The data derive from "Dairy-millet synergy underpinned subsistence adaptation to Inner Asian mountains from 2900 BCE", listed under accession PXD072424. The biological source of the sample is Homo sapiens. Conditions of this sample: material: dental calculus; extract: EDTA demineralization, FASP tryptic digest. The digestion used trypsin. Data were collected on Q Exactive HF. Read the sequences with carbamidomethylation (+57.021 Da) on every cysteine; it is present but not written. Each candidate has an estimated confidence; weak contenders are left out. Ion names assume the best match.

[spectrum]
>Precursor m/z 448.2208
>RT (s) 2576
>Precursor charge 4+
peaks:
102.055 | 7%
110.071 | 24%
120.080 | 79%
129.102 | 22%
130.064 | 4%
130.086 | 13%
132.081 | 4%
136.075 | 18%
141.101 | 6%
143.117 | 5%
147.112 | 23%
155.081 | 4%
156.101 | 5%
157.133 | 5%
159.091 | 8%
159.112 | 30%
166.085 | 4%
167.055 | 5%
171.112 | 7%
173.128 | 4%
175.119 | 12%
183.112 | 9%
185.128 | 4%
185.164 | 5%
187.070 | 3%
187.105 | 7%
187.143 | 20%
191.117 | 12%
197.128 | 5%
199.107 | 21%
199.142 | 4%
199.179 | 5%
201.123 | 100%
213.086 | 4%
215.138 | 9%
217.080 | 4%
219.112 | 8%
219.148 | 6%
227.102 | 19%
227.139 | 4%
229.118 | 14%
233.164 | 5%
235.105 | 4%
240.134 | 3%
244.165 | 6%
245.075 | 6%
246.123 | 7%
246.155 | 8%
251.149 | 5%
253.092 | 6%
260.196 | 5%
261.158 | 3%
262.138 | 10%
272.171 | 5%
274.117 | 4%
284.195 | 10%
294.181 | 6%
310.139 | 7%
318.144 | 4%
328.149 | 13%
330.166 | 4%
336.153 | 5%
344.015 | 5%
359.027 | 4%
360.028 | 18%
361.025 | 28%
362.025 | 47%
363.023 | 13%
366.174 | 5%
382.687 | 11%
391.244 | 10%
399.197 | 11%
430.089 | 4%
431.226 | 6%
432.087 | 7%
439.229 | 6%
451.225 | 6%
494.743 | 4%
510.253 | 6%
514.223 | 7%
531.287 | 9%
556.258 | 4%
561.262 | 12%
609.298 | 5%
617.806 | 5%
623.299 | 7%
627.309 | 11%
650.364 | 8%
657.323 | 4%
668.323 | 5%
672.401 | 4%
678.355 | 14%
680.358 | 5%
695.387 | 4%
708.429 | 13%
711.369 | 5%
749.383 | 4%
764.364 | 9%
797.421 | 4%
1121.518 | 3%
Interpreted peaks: 147.112 = y1+, 262.138 = y2+, 399.197 = y3+, 514.223 = y4+, 627.309 = y5+, 764.364 = y6+, 382.687 = y6++, 439.229 = y7++, 1121.518 = y9+, 561.262 = y9++, 617.806 = y10++, 668.323 = y11++, 229.118 = b2+, 556.258 = b5+, 510.253 = b13+++, 129.102 = y1-H2O+, 130.086 = y1-NH3+, 609.298 = y5-H2O+, 494.743 = y8-H2O++, 201.123 = a2+, 310.139 = int(PET-H2O), 328.149 = int(PET), 330.166 = int(TLN(+0.98)), 366.174 = int(HLD), 102.055 = imm(E), 110.071 = imm(H)
Top hit: DLPETLN(+0.98)ELHLDHN(+0.98)K
How sure: firm, 98%
Also possible: none
Molecular formula: C77H120N20O29
Monoisotopic mass: 1788.8530 Da
Mass error: +0.6 ppm
Share of listed intensity explained: 34%
Backbone bonds with an ion: 11 of 14
Protein: Biglycan (BGN, P21810)
Position in protein: 226-240
Precursor neutral mass: 1788.854 Da
Order not shown by the fragments: D1-L2, P3-E4, N7-E8